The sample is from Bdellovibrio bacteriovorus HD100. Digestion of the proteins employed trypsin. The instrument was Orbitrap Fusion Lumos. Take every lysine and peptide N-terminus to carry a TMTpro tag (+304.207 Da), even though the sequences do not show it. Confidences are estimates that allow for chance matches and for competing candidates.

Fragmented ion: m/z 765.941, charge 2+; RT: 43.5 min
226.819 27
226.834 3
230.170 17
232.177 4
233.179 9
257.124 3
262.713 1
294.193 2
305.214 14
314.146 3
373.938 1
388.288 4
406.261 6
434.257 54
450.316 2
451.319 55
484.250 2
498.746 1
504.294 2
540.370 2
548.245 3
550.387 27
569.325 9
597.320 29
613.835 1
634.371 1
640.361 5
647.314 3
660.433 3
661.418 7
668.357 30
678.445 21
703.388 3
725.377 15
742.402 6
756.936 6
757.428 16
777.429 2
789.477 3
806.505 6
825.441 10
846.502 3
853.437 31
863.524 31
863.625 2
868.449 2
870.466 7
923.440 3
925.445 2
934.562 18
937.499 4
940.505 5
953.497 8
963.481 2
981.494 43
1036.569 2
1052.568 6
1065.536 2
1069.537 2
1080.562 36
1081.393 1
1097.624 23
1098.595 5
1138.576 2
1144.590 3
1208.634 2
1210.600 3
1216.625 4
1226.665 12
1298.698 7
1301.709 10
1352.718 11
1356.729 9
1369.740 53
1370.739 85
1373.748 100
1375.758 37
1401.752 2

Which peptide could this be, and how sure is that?
EYAGQQVK (prob. 99%)

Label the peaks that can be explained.
257.124 int QQ, 305.214 cleaved tag, 314.146 int GQQ, 406.261 a1, 434.257 b1, 451.319 y1, 550.387 y2, 569.325 a2, 597.320 b2, 640.361 a3, 660.433 y3-H2O, 661.418 y3-NH3, 668.357 b3, 678.445 y3, 725.377 b4, 756.936 p-H2O²⁺, 757.428 p-NH3²⁺, 789.477 y4-NH3, 806.505 y4, 825.441 a5, 846.502 y5-NH3, 853.437 b5, 863.524 y5, 934.562 y6, 953.497 a6, 963.481 b6-H2O, 981.494 b6, 1052.568 a7, 1080.562 b7, 1097.624 y7